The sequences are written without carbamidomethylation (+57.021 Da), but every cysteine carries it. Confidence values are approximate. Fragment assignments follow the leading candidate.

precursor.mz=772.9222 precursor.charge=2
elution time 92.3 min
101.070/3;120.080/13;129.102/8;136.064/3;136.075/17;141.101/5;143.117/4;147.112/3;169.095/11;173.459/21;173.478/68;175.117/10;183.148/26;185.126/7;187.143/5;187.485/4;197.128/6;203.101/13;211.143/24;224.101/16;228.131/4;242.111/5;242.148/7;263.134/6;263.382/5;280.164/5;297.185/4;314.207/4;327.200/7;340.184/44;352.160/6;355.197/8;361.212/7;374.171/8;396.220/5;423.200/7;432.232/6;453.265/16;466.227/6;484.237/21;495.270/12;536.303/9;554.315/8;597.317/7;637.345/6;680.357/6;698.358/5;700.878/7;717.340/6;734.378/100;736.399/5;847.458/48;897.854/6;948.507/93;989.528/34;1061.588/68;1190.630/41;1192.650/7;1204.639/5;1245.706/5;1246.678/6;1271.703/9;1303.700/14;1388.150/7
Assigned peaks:
ion	m/z
y6	734.38
y8	948.51
y9	1061.59
y7	847.46
internal-PLE	340.18
y10	1190.63
internal-PL-CO	183.15
internal-PL	211.14
b5	484.24
b3-H2O	224.10
internal-PLEI	453.27
y11	1303.70
Imm-F	120.08
y1	175.12
internal-PLEIT	554.32
b4	355.20
b6	597.32
y12++	700.88
y3	361.21
a4	327.20
y6-NH3	717.34
b5-H2O	466.23
b7-H2O	680.36
b7	698.36
b3	242.11
Call: GSPLEITLPFEVSR
Conf.: 99%
Elemental formula: C70H113N17O22 | Calculated mass: 1543.8246 Da | Neutral mass: 1543.830 Da | Order taken from the database: G1-S2, P9-E11, V12-S13

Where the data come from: Sample from Labeo rohita. The sample: material: intestine tissue; treatment: vehicle (PBS injection); time: 48 hours post infection. Enzyme used for proteolysis: trypsin. Mass spectrometer: Orbitrap Fusion. Fragmentation method: HCD.